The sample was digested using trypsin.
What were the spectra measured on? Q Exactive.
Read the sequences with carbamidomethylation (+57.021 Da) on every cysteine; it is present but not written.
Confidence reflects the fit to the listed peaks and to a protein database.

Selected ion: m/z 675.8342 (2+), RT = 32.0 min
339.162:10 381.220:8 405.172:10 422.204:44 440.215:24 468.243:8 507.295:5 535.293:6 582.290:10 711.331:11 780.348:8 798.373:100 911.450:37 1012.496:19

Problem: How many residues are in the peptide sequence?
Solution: Peptide length = 12 residues.

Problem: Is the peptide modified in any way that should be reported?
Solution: Reportable modification: yes; cyclisation to pyroglutamate on the N-terminus.

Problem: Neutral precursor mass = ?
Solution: 1349.654 Da, from (m/z − 1.00728) × 2.

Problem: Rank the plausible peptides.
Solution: (pyro)-QNLTISENSFSK
Certainty: secure, 99%
Other candidates: none

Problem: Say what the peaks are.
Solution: 798.373 y7+, 422.204 b4-H2O+, 911.450 y8+, 440.215 b4+, 1012.496 y9+, 711.331 y6+, 582.290 y5+, 339.162 b3+, 780.348 y7-H2O+, 468.243 y4+, 381.220 y3+, 535.293 b5-H2O+

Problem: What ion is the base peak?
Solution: The m/z 798.373 peak is y7+, meaning the last 7 residues (SENSFSK), charge 1+.

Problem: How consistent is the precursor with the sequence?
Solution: m/z (calc) = 675.8304; error = +5.6 ppm.